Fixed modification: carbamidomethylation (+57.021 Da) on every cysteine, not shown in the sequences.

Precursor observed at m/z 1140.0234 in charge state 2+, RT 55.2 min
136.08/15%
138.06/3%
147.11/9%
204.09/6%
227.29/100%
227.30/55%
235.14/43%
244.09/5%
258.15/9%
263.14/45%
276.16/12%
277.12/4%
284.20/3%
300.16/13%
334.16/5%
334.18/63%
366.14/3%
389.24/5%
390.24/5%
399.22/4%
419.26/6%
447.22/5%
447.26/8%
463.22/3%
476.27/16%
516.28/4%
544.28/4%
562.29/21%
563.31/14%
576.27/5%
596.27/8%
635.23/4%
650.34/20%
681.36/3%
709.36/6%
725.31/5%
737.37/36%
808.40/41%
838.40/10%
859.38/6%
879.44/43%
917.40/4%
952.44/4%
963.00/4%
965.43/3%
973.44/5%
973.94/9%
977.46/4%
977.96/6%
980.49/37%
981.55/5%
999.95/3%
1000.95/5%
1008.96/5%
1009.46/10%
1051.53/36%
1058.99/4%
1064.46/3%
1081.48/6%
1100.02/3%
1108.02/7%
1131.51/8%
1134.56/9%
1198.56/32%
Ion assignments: {"147.11": "y1 +K", "276.16": "y2 +E", "389.24": "y3 +L", "476.27": "y4 +S", "563.31": "y5 +S", "650.34": "y6 +S", "737.37": "y7 +S", "808.40": "y8 +A", "879.44": "y9 +A", "980.49": "y10 +T", "1051.53": "y11 +A", "1198.56": "y12 +M[+15.9949]", "859.38": "y16^2", "973.44": "y18^2 +LD", "1008.96": "y19^2 +A", "263.14": "b2 +YV", "334.18": "b3 +A", "447.26": "b4 +L", "562.29": "b5 +D", "709.36": "b6 +F", "838.40": "b7 +E", "952.44": "b8 +N", "1081.48": "b9 +E", "258.15": "y2-H2O", "1134.56": "y12-CH4SO", "999.95": "y19-H2O^2", "544.28": "b5-H2O", "1064.46": "b9-NH3", "235.14": "a2", "419.26": "a4", "681.36": "a6", "1108.02": "p-CH4SO^2", "1131.51": "p-NH3^2", "244.09": "internal EN", "277.12": "internal FE", "284.20": "internal VAL", "300.16": "internal ALD", "399.22": "internal VALD", "447.22": "internal ALDF", "136.08": "immonium Y", "973.94": "y18^2 M+1", "1009.46": "y19^2 M+1"}
Call: YVALDFENEM[+15.9949]ATAASSSSLEK
Estimated probability: 0.99
PTMs: oxidation on M10; Chemical formula: C97H151N23O38S; Precursor mass error: +0.5 ppm; Share of listed intensity explained: 73%; Bond coverage: 19 of 20; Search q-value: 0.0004; Termini: one end was not made by the enzyme; Order taken from the database: Y1-V2

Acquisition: Derived from Homo sapiens. The proteins had been digested by trypsin. Mass spectrometer Orbitrap Exploris 480, fragmentation HCD.